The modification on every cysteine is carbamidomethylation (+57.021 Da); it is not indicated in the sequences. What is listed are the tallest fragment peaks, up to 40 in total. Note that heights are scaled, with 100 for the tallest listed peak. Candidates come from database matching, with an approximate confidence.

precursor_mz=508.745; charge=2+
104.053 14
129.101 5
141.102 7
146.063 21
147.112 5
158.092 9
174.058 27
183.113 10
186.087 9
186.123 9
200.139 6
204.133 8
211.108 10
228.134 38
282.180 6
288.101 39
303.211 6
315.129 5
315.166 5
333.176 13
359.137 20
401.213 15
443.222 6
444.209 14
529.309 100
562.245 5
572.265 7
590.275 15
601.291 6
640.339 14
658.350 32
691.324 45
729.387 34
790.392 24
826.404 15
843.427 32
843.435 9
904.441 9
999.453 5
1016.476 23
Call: [Acetyl]-MNAEPERK (prob. 0.99)
Modifications: acetylation on the N-terminus
Formula: C41H69N13O15S
Share of listed intensity explained: 57%
Bond coverage: 6 of 7
Precursor neutral mass: 1015.475 Da
Order not shown by the fragments: P5-E6
Fragment ions:
104.053 14 imm(M)
129.101 5 y1-18
141.102 7 ?
146.063 21 a1
147.112 5 y1
158.092 9 internal NA-28
174.058 27 b1
183.113 10 ?
186.087 9 internal NA
186.123 9 ?
200.139 6 ?
204.133 8 ?
211.108 10 ?
228.134 38 ?
282.180 6 ?
288.101 39 b2
303.211 6 y2
315.129 5 internal NAE
315.166 5 ?
333.176 13 ?
359.137 20 b3
401.213 15 ?
443.222 6 ?
444.209 14 ?
529.309 100 y4
562.245 5 ?
572.265 7 ?
590.275 15 ?
601.291 6 ?
640.339 14 y5-18
658.350 32 y5
691.324 45 ?
729.387 34 y6
790.392 24 ?
826.404 15 y7-17
843.427 32 ?
843.435 9 y7
904.441 9 ?
999.453 5 ?
1016.476 23 precursor

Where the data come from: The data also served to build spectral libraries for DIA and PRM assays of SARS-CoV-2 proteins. The proteins were cleaved with trypsin. Instrument of acquisition: Orbitrap Fusion Lumos.